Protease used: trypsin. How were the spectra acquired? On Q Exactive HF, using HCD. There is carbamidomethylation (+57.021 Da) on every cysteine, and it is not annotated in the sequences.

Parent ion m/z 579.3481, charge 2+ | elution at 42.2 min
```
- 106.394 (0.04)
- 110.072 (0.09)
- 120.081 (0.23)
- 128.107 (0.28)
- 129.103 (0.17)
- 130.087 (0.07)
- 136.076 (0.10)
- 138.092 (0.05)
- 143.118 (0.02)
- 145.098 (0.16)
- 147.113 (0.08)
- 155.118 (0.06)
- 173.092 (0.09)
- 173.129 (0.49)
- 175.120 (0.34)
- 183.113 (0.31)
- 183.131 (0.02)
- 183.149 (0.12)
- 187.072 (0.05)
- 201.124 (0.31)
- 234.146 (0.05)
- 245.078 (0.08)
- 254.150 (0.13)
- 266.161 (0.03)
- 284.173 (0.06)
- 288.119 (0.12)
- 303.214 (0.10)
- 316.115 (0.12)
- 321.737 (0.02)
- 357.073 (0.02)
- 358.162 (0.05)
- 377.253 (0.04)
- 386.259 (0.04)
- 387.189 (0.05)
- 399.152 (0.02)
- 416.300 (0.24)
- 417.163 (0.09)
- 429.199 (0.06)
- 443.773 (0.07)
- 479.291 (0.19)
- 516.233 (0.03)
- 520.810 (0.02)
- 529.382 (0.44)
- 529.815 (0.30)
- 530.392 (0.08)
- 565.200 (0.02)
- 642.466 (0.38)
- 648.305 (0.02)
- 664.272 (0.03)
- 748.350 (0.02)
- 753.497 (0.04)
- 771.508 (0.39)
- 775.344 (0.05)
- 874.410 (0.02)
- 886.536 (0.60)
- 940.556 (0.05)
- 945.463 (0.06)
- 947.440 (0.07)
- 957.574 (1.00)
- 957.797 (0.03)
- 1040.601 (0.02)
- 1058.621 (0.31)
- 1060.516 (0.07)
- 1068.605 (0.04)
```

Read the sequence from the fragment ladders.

Precursor neutral mass is 1156.682 Da (m/z 579.3481, charge state 2+).

The y ladder begins at 19.018 (water plus a proton) and is read from the C-terminus:
y1 175.120: +156.102 = R
y2 303.214: +128.094 = K
y3 416.300: +113.086 = L/I
y4 529.382: +113.082 = L/I
y5 642.466: +113.084 = L/I
y6 771.508: +129.042 = E
y7 886.536: +115.028 = D
y8 957.574: +71.038 = A
y9 1058.621: +101.047 = T
Between the last y ion and the whole peptide (MH+): 99.07 = V

b ions: N-terminus first, starting mass one proton (1.007):
b2 201.124: +200.117 = a gap that could be L/I + S, or T + V
b(n) 387.189: +186.065 = a gap that could be W, or A + D, or E + G
b(n) 516.233: +129.044 = E

For the matched peptide, VTADEIIIKR, the calculated mass is 1156.682 Da. The steps do not tell L from I, so the letters chosen there are not shown by the ladders.

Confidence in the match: 0.99
Annotated peaks:
m/z 957.574: y8
m/z 886.536: y7
m/z 173.129: a2
m/z 529.382: y4
m/z 771.508: y6
m/z 642.466: y5
m/z 175.120: y1
m/z 183.113: b2-H2O
m/z 201.124: b2
m/z 1058.621: y9
m/z 529.815: y9^2+
m/z 416.300: y3
m/z 479.291: y8^2+
m/z 145.098: int. TA-CO
m/z 254.150: b3-H2O
m/z 288.119: int. TAD
m/z 316.115: int. ADE
m/z 303.214: y2
m/z 417.163: int. TADE
m/z 173.092: int. TA
m/z 245.078: int. DE
m/z 443.773: y7^2+
m/z 429.199: int. ADEI
m/z 187.072: int. AD
m/z 387.189: b4
m/z 940.556: y8-NH3
m/z 358.162: int. DEI
m/z 753.497: y6-H2O
m/z 377.253: y6-H2O^2+
m/z 386.259: y6^2+
m/z 516.233: b5
m/z 520.810: y9-H2O^2+
m/z 321.737: y5^2+